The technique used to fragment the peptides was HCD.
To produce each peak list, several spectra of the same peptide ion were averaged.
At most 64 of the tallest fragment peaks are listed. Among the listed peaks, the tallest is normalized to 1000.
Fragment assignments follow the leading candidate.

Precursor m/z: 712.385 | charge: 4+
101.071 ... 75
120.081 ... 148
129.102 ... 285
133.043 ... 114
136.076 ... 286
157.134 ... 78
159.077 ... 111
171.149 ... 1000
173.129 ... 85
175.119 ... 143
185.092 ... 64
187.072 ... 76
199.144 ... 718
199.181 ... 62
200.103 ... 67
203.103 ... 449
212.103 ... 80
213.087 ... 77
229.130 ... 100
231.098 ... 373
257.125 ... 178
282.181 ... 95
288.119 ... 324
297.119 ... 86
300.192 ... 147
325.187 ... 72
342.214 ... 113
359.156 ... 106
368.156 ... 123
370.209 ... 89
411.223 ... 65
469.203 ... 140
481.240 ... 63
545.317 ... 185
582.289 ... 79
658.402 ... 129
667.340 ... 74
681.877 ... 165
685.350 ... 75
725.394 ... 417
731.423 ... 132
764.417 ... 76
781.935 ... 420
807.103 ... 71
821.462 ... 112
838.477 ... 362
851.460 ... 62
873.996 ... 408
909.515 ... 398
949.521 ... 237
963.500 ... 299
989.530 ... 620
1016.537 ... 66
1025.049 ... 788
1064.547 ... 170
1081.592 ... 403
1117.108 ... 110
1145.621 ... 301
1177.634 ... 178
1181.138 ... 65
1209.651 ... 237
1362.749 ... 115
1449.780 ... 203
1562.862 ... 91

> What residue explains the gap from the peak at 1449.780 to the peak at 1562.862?
The difference is 113.082, which corresponds to leucine or isoleucine (L/I), residue mass 113.084.

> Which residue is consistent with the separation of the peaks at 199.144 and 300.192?
Here the gap is 101.048, a match for threonine (T) with its residue mass of 101.048.

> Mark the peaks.
171.149 → a2
1025.049 → y18^2
199.144 → b2
989.530 → y17^2
203.103 → int TE-28
781.935 → y13^2
725.394 → y12^2
873.996 → y15^2
1081.592 → y19^2
909.515 → y16^2
231.098 → int TE
838.477 → y14^2
288.119 → int TEG
1145.621 → y21^2
136.076 → imm. Y
129.102 → y1-18
1209.651 → y23^2
949.521 → y7
1449.780 → y12
545.317 → y4
1177.634 → y9
257.125 → int GAGA
1064.547 → y8
681.877 → y11^2
300.192 → b3
658.402 → y5
1362.749 → y11
133.043 → imm. C(cam)
821.462 → y6
159.077 → int EG-28
1117.108 → y20^2
359.156 → int TEGA
282.181 → b3-18
1562.862 → y13
213.087 → int TE-18
187.072 → int EG
101.071 → imm. Q
685.350 → b8
667.340 → b8-18
200.103 → int AGA
1016.537 → y18-17^2
1181.138 → y22^2
851.460 → b10-18

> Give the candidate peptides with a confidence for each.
{"VVTEGAGALAC(cam)AALLSGKLDQYIQNRK": "firm"}

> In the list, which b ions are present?
b2, b3 and b8.

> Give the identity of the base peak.
Peak at m/z 171.149, assigned a2: the first 2 residues (VV), charge 1+, minus CO.

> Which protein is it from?
L-threonine dehydratase catabolic TdcB (tdcB, P0AGF6), residues 279 to 305.